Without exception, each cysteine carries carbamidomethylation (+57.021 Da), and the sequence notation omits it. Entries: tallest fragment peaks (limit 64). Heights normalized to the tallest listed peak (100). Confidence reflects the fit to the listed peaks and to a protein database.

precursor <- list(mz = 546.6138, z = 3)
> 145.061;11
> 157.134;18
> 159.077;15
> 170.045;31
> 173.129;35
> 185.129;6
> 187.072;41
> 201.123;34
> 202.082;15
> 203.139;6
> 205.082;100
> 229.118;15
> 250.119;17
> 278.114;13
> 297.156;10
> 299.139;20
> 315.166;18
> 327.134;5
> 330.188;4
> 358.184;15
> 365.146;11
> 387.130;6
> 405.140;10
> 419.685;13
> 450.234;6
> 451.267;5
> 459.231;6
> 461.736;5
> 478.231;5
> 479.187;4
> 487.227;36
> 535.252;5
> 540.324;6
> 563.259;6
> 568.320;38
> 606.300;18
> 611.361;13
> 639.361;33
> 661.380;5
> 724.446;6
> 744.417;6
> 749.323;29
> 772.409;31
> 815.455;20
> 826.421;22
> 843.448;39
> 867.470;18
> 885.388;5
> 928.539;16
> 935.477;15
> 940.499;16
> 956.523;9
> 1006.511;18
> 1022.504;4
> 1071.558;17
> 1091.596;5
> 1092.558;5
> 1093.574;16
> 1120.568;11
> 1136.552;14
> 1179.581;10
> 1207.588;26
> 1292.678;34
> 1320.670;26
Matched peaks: 205.082 [y2+ +DA], 956.523 [y9+], 201.123 [b2+ +IS], 315.166 [b3+ +N], 478.231 [b4+ +Y], 535.252 [b5+ +G], 935.477 [b8+ +FPR], 1022.504 [b9+ +S], 1320.670 [b12+ +VQA], 187.072 [y2-H2O+], 297.156 [b3-H2O+], 459.231 [b8-H2O++], 173.129 [a2+], 450.234 [a4+], 1292.678 [a12+], 365.146 [SNY internal], 568.320 [PRSVQ internal], 639.361 [PRSVQA internal]
Shortlist:
* ISNYGFPRSVQAIDA (0.99)
Chemical formula: C73H112N20O23 | Calculated monoisotopic mass: 1636.8209 Da | Error: -0.8 ppm | Explained intensity: 40% | Backbone bonds with an ion: 9 of 14 | Species: Mus musculus | Measured neutral mass: 1636.820 Da | Residues whose order the peaks leave open: I1-S2, P7-R8, V10-A12, D14-A15

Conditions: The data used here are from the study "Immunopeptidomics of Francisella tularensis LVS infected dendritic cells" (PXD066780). Which protease was used? None; the peptides were measured undigested. MS/MS acquired on Q Exactive.